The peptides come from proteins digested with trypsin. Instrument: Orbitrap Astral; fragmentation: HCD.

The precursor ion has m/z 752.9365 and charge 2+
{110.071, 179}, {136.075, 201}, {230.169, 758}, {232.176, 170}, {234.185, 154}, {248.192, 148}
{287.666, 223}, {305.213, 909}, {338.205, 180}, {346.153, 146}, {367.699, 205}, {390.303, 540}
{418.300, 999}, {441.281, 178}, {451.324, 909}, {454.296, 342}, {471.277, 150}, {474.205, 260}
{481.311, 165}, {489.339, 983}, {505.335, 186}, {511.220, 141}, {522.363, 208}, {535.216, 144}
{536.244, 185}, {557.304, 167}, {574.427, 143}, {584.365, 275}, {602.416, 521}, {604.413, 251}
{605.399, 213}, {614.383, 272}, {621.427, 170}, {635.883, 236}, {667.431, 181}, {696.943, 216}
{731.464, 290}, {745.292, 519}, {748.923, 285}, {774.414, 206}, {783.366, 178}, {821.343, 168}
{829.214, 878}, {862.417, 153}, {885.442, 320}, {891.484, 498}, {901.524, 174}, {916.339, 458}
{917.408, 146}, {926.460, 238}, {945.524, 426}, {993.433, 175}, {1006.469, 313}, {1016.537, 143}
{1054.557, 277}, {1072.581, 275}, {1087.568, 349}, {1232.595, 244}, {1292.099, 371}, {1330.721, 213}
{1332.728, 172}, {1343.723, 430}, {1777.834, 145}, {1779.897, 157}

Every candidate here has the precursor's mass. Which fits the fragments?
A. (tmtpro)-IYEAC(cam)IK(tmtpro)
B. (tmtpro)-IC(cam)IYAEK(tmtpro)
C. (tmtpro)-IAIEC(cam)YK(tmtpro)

Select C ((tmtpro)-IAIEC(cam)YK(tmtpro)).

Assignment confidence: 98%
Matched peaks:
mz,ion
418.300,b1
489.339,b2
305.213,intact tag
451.324,y1
390.303,a1
602.416,b3
891.484,b5
1087.568,y6
885.442,y4-H2O
731.464,b4
1054.557,b6
614.383,y2
474.205,internal AIEC(cam)
774.414,y3
136.075,Y immonium
1016.537,y5
574.427,a3